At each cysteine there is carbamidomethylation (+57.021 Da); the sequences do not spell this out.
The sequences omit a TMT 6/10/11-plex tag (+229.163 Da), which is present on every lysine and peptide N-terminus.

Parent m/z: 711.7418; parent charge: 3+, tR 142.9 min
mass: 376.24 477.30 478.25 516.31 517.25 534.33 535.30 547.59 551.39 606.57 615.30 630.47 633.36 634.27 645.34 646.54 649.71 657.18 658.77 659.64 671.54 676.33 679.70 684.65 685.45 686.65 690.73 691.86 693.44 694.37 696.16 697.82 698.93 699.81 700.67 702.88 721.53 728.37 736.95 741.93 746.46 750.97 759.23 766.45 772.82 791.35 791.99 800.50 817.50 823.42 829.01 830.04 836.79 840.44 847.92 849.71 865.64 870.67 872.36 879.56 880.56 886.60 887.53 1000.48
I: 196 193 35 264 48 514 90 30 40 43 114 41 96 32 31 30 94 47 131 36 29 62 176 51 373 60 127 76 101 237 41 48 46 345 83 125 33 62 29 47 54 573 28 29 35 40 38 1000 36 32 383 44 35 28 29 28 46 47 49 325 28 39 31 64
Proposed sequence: GMVQGGLGATQSALVGTK
Estimated probability: 99%
Modified residues: only the fixed ones; Mass error: +0.3 ppm; Explained intensity: 67%; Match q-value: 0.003; Source protein: Perilipin-4 (Plin4, O88492); Residues whose order the peaks leave open: G1-Q4, G5-L7, G8-A9, T10-S12
Assigned peaks: b15(2+) (800.50), b14(2+) (750.97), y3 (534.33), b16(2+) (829.01), b13-18(2+) (685.45), b17(2+) (879.56), y3-18 (516.31), b13(2+) (694.37), y1 (376.24), y2 (477.30), b12(2+) (658.77), b11(2+) or y4-18 (615.30), y4 (633.36), b12-18(2+) (649.71), y3 13C (535.30), b9 (1000.48), y5 (746.46), b7 (872.36), y6 (817.50), y2 13C (478.25), y4 13C (634.27), b4 (645.34)

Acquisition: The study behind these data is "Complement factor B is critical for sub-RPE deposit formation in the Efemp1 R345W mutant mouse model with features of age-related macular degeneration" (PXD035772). Sample origin: Mus musculus. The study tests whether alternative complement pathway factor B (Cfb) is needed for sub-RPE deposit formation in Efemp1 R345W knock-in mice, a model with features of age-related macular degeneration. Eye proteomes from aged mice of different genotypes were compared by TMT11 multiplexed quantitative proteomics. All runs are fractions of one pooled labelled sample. The sample was digested using trypsin. MS instrument: Orbitrap Fusion Lumos | fragmentation: CID. Fragments were measured at unit resolution, so match them within 0.5 m/z.